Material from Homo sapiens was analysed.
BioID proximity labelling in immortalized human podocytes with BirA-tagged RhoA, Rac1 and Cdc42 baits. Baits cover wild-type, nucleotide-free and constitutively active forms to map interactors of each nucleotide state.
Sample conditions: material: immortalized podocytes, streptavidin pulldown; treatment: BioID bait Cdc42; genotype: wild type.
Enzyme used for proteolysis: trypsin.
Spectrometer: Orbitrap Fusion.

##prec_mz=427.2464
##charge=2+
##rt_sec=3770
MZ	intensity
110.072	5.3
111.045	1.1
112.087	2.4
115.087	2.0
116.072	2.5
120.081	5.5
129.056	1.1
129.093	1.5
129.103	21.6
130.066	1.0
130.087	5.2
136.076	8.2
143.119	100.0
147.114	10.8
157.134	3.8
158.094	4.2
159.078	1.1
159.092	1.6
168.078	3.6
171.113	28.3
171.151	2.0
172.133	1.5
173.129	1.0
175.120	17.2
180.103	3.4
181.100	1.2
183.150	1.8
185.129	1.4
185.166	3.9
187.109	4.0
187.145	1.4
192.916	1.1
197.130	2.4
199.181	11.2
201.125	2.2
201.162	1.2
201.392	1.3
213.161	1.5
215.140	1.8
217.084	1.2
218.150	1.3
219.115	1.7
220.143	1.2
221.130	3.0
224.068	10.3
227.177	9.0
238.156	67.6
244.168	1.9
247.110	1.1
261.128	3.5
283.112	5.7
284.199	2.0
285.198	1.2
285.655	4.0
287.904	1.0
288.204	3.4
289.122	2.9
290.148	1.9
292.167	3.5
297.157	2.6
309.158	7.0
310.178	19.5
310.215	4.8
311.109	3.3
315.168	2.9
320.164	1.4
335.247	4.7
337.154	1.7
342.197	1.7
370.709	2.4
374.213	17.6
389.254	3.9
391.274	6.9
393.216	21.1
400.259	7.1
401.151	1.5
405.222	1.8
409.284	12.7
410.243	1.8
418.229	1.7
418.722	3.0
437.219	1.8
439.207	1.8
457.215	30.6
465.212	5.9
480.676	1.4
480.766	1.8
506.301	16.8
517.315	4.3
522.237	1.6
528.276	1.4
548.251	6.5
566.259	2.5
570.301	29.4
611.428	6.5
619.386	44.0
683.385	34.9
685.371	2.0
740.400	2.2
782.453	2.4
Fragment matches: y1 +K 147.114, y2 +Y 310.178, y3 +M[Oxidation] 457.215, y4 +I 570.301, y4^2 285.655, y5 +L 683.385, y5^2 342.197, y6 +V 782.453, b2 +AV 171.113, b3 +L 284.199, y1-H2O 129.103, y1-NH3 130.087, y2-H2O 292.167, y3-CH4SO 393.216, y3-H2O 439.207, y4-CH4SO 506.301, y5-CH4SO 619.386, a2 143.119, internal-LIM[Oxidation] 374.213, Y immonium 136.076
Proposed peptides:
#1 AVLIM[Oxidation]YK - secure
PTMs: oxidation on M5
Formula: C40H68N8O10S
Bond coverage: 6 of 6
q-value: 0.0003
From protein: AP-3 complex subunit delta-1 (AP3D1, O14617)
Stretches of unproven order: none